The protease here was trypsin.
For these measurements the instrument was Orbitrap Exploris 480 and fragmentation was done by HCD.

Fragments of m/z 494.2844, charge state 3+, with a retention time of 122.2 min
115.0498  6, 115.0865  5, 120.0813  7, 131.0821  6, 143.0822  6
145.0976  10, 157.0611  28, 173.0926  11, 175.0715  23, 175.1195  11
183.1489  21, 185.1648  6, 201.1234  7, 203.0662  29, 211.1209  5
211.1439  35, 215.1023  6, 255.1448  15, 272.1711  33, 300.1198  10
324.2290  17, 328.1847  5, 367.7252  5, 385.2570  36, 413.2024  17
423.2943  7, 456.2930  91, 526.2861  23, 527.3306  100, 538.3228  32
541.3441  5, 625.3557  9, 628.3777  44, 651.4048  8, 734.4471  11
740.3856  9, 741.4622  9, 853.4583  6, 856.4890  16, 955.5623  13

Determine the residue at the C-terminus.
R (arginine).

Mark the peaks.
175.1195 y1
272.1711 y2
385.2570 y3
456.2930 y4
527.3306 y5
628.3777 y6
741.4622 y7
856.4890 y8
955.5623 y9
203.0662 b2
300.1198 b3
413.2024 b4
526.2861 b5
625.3557 b6
740.3856 b7
853.4583 b8
255.1448 y2-17
175.0715 a2
115.0865 internal-AA-28
143.0822 internal-AA
145.0976 internal-TA-28
173.0926 internal-TA
183.1489 internal-PL-28
211.1439 internal-PL
215.1023 internal-VD
324.2290 internal-PLI
328.1847 internal-IVD
423.2943 internal-PLIV
538.3228 internal-PLIVD
651.4048 internal-PLIVDL

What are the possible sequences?
1. SDPLIVDLTAALPR: 99%

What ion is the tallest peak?
The peak at m/z 527.3306 is y5: the last 5 residues (AALPR), charge 1+.

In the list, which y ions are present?
y1, y2, y3, y4, y5, y6, y7, y8 and y9.